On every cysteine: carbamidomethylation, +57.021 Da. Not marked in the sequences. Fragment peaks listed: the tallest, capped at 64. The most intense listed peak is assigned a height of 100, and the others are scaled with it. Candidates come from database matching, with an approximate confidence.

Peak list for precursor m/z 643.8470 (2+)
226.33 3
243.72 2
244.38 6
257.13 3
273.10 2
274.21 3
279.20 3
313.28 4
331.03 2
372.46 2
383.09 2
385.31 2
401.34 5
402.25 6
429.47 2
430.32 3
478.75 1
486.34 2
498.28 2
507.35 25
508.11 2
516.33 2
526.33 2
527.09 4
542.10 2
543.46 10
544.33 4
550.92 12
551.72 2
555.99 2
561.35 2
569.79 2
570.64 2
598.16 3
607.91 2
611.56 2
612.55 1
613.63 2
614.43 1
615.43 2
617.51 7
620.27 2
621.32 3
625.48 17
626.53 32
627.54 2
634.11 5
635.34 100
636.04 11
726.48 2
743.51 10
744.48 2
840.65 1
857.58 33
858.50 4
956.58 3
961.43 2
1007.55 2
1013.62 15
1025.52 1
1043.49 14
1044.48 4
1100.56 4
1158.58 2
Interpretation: WSGVNVTGGGKPK, very strong, 99%
PTMs: none; Precursor error: +1.2 ppm; Intensity explained: 69%; Cleavages seen: 9 of 12; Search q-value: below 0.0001; Neutral mass: 1285.679 Da
Annotated peaks: 226.33 is y2-H2O, 244.38 is y2, 257.13 is b2-NH3, 274.21 is b2, 313.28 is b3-H2O, 402.25 is a4, 430.32 is b4, 486.34 is y5, 507.35 is y11^2, 516.33 is a5, 543.46 is y6, 544.33 is b5, 550.92 is y12^2, 625.48 is b6-H2O, 635.34 is p-H2O^2, 743.51 is y8, 744.48 is b7, 857.58 is y9, 858.50 is b9, 956.58 is y10, 1013.62 is y11, 1043.49 is b11, 1044.48 is b11 M+1, 1100.56 is y12

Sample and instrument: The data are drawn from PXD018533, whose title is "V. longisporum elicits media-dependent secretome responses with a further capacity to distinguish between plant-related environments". The sample was prepared from Verticillium longisporum. Sample details: strain: Vl43; material: culture supernatant (exoproteome); medium: simulated xylem medium; time: 4 days in test medium after 4 days pre-culture. Proteins were proteolysed with trypsin. Spectra were recorded on LTQ Orbitrap Velos using CID fragmentation. MS2 resolution: low (0.5 m/z tolerance).